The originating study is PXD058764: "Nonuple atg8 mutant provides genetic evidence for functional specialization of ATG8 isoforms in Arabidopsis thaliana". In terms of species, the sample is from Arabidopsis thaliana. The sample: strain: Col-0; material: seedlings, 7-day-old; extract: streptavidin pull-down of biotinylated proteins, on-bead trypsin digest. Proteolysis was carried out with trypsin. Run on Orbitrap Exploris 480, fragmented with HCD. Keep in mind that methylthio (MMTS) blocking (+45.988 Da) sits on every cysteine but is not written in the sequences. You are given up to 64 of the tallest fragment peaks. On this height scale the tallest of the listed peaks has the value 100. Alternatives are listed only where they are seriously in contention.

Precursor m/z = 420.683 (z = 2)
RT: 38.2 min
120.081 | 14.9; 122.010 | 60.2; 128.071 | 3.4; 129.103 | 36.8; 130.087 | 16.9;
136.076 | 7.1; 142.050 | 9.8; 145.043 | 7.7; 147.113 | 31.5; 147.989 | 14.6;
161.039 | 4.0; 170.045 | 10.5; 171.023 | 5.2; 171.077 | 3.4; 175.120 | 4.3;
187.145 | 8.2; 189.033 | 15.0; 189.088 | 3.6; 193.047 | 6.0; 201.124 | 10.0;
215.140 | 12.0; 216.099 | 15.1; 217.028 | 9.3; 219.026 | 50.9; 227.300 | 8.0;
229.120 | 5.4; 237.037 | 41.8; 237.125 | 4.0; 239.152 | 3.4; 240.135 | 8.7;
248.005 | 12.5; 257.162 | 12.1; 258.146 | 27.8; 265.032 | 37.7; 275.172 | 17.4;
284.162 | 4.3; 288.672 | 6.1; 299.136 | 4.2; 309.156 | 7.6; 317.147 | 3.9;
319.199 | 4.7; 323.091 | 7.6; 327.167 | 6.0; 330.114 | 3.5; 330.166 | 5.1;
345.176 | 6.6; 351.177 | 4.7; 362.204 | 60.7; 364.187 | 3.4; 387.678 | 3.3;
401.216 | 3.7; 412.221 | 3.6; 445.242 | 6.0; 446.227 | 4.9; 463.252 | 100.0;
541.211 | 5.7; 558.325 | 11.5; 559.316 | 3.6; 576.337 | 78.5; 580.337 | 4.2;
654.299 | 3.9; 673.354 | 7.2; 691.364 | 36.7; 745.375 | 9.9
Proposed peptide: CDLTSQK
Match confidence: 99%
Modified residues: only the fixed ones
Calculated monoisotopic mass: 839.3517 Da
Explained intensity: 71%
Bonds covered: 6 of 6
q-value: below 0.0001
Stretches of unproven order: none
Peaks accounted for: 122.01 -> a1, 129.10 -> y1-H2O, 130.09 -> y1-NH3, 147.11 -> y1, 171.08 -> int. TS-H2O, 187.15 -> int. LT-CO, 189.09 -> int. TS, 201.12 -> int. DL-CO, 215.14 -> int. LT, 216.10 -> int. SQ, 229.12 -> int. DL, 237.04 -> a2, 257.16 -> y2-H2O, 258.15 -> y2-NH3, 265.03 -> b2, 275.17 -> y2, 288.67 -> y5 2+, 299.14 -> int. TSQ-H2O, 317.15 -> int. TSQ, 330.17 -> int. DLT, 345.18 -> y3-NH3, 362.20 -> y3, 445.24 -> y4-H2O, 446.23 -> y4-NH3, 463.25 -> y4, 558.33 -> y5-H2O, 559.32 -> y5-NH3, 576.34 -> y5, 673.35 -> y6-H2O, 691.36 -> y6